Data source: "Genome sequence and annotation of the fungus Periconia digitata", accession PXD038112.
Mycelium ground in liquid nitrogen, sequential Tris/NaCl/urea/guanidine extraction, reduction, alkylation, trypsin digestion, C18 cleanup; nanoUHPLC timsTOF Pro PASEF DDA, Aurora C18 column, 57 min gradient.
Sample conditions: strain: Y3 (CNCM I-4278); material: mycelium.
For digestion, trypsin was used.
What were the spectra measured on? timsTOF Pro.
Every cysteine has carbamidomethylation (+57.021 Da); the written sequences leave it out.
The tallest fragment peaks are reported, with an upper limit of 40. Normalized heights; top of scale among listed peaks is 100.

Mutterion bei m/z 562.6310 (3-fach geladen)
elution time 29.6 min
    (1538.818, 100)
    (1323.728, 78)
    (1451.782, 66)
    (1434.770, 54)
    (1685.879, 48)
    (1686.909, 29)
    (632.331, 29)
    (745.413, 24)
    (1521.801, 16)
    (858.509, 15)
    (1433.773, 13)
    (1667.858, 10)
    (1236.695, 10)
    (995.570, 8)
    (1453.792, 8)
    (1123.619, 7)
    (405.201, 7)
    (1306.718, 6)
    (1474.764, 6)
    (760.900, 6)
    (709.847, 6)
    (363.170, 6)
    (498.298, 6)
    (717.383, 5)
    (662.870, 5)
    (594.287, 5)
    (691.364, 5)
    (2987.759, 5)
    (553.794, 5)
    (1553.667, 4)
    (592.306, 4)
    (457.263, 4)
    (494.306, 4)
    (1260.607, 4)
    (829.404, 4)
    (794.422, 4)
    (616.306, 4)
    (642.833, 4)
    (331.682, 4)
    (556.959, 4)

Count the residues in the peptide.
14 residues.

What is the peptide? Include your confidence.
FSQSIQHLLQVTER (almost certain)

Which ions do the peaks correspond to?
y13 at 1538.82 | y11 at 1323.73 | y12 at 1451.78 | y12-NH3 at 1434.77 | parent at 1685.88 | y5 at 632.33 | y6 at 745.41 | y13-NH3 at 1521.80 | y7 at 858.51 | y12-H2O at 1433.77 | y10 at 1236.70 | y8 at 995.57 | y9 at 1123.62 | y3 at 405.20 | y11-NH3 at 1306.72 | y13-H2O 2+ at 760.90 | b3 at 363.17 | y12-H2O 2+ at 717.38 | y9-NH3 2+ at 553.79 | parent-NH3 3+ at 556.96

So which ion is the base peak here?
m/z 1538.818 represents y13, namely the last 13 residues (SQSIQHLLQVTER), charge 1+.

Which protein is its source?
Importin-95 (PDIGIT_LOCUS9614, A0A9W4UHX7), residues 498 to 511.

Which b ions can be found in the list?
b3.